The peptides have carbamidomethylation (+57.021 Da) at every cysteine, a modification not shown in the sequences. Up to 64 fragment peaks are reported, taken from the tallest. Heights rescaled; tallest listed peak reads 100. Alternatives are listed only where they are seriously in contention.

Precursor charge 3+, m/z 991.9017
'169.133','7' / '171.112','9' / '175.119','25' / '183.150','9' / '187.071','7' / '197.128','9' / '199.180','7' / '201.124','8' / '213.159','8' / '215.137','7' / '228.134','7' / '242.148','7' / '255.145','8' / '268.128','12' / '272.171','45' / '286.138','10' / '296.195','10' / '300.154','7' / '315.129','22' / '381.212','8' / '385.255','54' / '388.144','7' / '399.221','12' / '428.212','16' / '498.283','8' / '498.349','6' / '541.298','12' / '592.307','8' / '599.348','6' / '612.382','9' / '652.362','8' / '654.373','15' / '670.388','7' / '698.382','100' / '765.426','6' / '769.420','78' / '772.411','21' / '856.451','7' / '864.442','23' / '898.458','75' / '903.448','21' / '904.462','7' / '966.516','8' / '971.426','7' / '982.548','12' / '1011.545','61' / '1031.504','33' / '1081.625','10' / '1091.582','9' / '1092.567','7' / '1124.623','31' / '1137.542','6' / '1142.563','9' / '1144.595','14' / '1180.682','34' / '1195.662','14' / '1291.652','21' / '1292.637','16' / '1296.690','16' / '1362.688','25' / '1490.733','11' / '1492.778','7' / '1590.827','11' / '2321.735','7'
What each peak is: y1 175.119, y2 272.171, y6 698.382, y7 769.420, y8 898.458, y9 1011.545, y10 1124.623, y11 1195.662, y12 1296.690, b10 982.548, b11 1081.625, b12 1180.682, y2-NH3 255.145, VP-CO internal 169.133, LG internal 171.112, GE internal 187.071, VP internal 197.128, VT internal 201.124, LV internal 213.159, TL internal 215.137, DGL internal 286.138, VVP internal 296.195, LGE internal 300.154, GELV internal 399.221
ID: GKLGELVDGLVVPSTLVTAILEAPVTEPR (good)
Modified residues: none; Molecular formula: C134H229N33O42; Explained intensity: 54%; Bonds covered: 12 of 28; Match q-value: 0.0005; Species: Cricetulus griseus; Precursor neutral mass: 2972.683 Da; Order not shown by the fragments: G1-L10, P13-V17, P24-E27

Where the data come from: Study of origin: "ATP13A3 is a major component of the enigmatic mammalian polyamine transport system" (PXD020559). Source organism: Cricetulus griseus. Conditions of this sample: strain: CHO cells; material: cells; extract: membrane fraction. Proteolysis: trypsin. The experiment used Q Exactive HF as its mass spectrometer. Where isotope peaks gave a fragment's charge, it was converted to its singly charged m/z.